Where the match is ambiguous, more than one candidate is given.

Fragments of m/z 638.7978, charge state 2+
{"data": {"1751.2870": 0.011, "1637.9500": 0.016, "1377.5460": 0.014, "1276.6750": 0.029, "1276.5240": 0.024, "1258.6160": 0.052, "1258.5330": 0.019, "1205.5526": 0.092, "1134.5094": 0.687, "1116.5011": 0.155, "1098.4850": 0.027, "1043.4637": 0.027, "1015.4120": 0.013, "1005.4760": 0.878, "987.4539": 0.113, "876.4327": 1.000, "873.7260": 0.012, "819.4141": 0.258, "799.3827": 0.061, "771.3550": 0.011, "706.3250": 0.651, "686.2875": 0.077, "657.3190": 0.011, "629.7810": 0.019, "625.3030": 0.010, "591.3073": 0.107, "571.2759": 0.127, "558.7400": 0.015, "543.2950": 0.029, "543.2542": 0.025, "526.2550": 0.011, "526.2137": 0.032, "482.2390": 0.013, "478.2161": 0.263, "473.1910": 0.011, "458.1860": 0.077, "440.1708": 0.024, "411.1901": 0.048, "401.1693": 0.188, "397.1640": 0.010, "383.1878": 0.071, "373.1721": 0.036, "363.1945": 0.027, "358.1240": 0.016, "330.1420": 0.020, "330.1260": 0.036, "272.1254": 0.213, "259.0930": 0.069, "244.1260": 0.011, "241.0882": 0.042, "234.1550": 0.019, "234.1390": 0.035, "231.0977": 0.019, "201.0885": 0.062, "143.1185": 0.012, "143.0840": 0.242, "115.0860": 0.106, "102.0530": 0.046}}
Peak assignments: y3 363.1945; y4 478.2161; y5 591.3073; y6 706.3250; y7 819.4141; y8 876.4327; y9 1005.4760; y10 1134.5094; y11 1205.5526; b2 143.0840; b3 272.1254; b4 401.1693; b5 458.1860; b6 571.2759; b7 686.2875; b8 799.3827; b10 1043.4637; y9-H2O 987.4539; y10-H2O 1116.5011; b5-H2O 440.1708; a2 115.0860; a3 244.1260; a4 373.1721; parent-H2O 2+ 629.7810; AE internal 201.0885; EE-CO internal 231.0977; EE internal 259.0930; DIDE internal 473.1910
Best hit: AAEEGIDIDESK
Probability correct: 99%
Competing matches: none
Chemical formula: C52H85N13O24; Theoretical neutral mass: 1275.5830 Da; Mass error: -1.6 ppm; Intensity explained: 88%; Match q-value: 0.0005; Neutral mass: 1275.581 Da; Order not fixed by the main ion series: S11-K12

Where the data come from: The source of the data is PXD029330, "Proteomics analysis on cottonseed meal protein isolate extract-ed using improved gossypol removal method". In terms of species, the sample is from Gossypium hirsutum. The sample: material: cottonseed meal protein isolate; treatment: gossypol removal (phosphoric acid in ethanol). The peptides come from proteins digested with trypsin. Mass spectrometer used: TripleTOF 6600.